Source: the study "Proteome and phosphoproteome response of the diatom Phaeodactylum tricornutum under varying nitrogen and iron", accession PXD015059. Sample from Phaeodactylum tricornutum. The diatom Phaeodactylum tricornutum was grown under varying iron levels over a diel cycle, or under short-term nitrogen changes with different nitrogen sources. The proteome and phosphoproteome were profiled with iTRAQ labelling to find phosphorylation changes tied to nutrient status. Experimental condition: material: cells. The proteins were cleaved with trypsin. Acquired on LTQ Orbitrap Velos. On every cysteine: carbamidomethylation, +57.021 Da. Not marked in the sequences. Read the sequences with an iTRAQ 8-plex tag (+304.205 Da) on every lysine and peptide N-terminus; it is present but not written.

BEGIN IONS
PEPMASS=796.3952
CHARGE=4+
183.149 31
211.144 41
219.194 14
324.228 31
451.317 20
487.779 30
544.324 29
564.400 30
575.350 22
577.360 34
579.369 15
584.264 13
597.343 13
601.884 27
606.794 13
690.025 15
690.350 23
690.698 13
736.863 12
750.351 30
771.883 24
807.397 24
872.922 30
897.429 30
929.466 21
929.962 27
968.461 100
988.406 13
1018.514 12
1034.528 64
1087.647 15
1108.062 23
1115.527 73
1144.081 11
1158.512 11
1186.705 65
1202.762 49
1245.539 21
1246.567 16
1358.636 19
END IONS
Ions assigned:
y8: 988.406
y10: 1158.512
y11: 1245.539
y12: 1358.636
y14^2: 771.883
y15^2: 807.397
y16^2: 872.922
y17^2: 929.466
y19^2: 1034.528
y19^3: 690.025
y20^2: 1108.062
b5: 750.351
b6: 897.429
b7: 968.461
b8: 1115.527
internal PI-28: 183.149
internal PI: 211.144
internal PII: 324.228
internal PIIMAA: 597.343
y17^2 M+1: 929.962
Interpretation: ASGN[+0.9840]DFAFPIIMAAIISAVDEHGDLM[+15.9949]R
Certainty: 80%